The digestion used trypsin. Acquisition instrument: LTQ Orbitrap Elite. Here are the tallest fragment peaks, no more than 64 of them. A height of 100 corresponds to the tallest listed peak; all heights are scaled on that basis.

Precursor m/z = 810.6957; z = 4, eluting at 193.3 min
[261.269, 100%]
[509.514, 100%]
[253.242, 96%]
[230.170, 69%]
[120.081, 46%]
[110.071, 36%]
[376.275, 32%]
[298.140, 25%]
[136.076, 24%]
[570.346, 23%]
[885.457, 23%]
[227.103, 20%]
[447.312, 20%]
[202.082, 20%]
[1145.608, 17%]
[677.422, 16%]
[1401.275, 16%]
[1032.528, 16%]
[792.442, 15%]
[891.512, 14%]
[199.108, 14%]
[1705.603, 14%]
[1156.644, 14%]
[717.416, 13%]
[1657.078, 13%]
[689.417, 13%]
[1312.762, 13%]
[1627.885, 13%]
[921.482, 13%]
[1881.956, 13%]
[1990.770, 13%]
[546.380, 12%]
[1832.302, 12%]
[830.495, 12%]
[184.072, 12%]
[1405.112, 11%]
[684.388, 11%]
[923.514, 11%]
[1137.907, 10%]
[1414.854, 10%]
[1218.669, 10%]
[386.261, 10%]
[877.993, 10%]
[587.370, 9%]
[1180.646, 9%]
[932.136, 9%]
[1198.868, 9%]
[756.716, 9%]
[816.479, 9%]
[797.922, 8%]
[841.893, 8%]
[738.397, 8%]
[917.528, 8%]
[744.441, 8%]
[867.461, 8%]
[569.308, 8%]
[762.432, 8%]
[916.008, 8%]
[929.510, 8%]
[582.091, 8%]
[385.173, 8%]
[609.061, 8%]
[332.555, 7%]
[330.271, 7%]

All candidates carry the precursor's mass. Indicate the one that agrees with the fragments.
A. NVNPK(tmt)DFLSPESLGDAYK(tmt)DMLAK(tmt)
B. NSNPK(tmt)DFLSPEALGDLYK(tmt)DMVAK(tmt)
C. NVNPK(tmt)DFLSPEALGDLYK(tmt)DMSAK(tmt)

B fits best. b and y ion matches: 2 for A, 11 for B and 2 for C.

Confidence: confident
Peak annotations: 120.081 = F immonium | 136.076 = Y immonium | 184.072 = b2-H2O | 202.082 = b2 | 230.170 = cleaved tag | 298.140 = int. PEA | 376.275 = y1 | 385.173 = int. SPEA | 447.312 = y2 | 546.380 = y3 | 570.346 = int. PK(tmt)D | 677.422 = y4 | 684.388 = int. NPK(tmt)D | 717.416 = int. PK(tmt)DF | 762.432 = y9-NH3^2 | 792.442 = y5 | 830.495 = int. PK(tmt)DFL | 867.461 = b6-H2O | 885.457 = b6 | 891.512 = y12^2 | 917.528 = int. PK(tmt)DFLS | 1032.528 = b7 | 1145.608 = b8 | 1312.762 = y7